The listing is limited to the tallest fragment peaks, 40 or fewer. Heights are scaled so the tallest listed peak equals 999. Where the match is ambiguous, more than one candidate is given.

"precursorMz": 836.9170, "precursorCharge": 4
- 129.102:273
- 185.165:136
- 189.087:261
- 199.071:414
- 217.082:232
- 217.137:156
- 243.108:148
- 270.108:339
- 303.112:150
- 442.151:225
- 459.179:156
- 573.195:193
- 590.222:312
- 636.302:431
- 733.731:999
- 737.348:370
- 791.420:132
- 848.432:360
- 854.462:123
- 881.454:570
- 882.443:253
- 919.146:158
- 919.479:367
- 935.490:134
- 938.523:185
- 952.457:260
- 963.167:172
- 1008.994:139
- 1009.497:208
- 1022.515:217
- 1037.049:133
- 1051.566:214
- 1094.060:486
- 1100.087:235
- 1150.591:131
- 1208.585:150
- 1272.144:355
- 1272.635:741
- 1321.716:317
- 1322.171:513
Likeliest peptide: DTAGNMIVGDAIGLIHDSVKEGESVVTPMSSSK (strong)
Mods: none
Monoisotopic mass: 3343.6276 Da
Error: +3.4 ppm
Backbone bonds with an ion: 14 of 32
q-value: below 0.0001
Source protein: Type II secretion system protein (Amuc_1584, B2ULL7)
Position in protein: 314-346
Taxon: Akkermansia muciniphila
Fragment ions: 636.302 is y6, 737.348 is y7, 935.490 is y9, 1022.515 is y10, 1208.585 is y12, 952.457 is y18^2, 1008.994 is y19^2, 1094.060 is y21^2, 1150.591 is y22^2, 1272.144 is y25^2, 848.432 is y25^3, 881.454 is y26^3, 919.146 is y27^3, 217.082 is b2, 459.179 is b5, 590.222 is b6, 129.102 is y1-H2O, 199.071 is b2-H2O, 270.108 is b3-H2O, 442.151 is b5-NH3, 573.195 is b6-NH3, 189.087 is a2, 243.108 is int(AGN), 303.112 is int(GNM), 919.479 is y27^3 13C, 1009.497 is y19^2 13C, 1272.635 is y25^2 13C

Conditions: The sample was prepared from Akkermansia muciniphila ATCC BAA-835. Experimental condition: strain: MucT (ATCC BAA-835); material: cells; medium: basal medium; treatment: vehicle control; time: 21 h. enzyme=trypsin. Fragmentation was carried out by HCD, with Orbitrap Exploris 480 as the instrument.